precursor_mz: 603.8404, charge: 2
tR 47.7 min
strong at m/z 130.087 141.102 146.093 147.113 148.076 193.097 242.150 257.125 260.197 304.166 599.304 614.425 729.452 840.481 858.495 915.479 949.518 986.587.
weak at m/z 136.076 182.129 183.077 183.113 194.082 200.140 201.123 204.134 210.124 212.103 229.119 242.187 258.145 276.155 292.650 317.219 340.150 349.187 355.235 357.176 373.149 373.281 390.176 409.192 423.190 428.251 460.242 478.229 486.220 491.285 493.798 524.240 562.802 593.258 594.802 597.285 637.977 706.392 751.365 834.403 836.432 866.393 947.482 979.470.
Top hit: [Carbamidomethyl]-YKEDLQILK (fairly high)
Molecular formula: C55H91N13O17 | Error: +0.5 ppm | Share of listed intensity explained: 62% | Protein match: Nebulin (Neb, A0A571BF58) | Organism: Mus musculus
Fragment assignments: {"a1": 193.097, "y7": 858.495, "y8": 986.587, "y7-H2O": 840.481, "y1": 147.113, "y6": 729.452, "y1-NH3": 130.087, "y2": 260.197, "y5": 614.425, "int LQ": 242.150, "int EDLQ": 486.220, "b6": 834.403, "b2": 349.187, "b7": 947.482, "y3": 373.281, "y8^2+": 493.798, "int DLQ": 357.176, "imm. Y": 136.076, "int DL": 229.119, "int LQI": 355.235, "b3": 478.229, "b4": 593.258, "int DL-CO": 201.123, "b6-NH3^2+": 409.192, "int KE": 258.145, "y2-H2O": 242.187}

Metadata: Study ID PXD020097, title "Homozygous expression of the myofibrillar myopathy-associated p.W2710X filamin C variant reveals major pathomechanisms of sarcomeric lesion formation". The sample analysed here came from Mus musculus. The sample: material: soleus muscle fiber sarcoplasm, laser-microdissected; extract: tryptic digest. Enzyme: trypsin. Recorded on Q Exactive.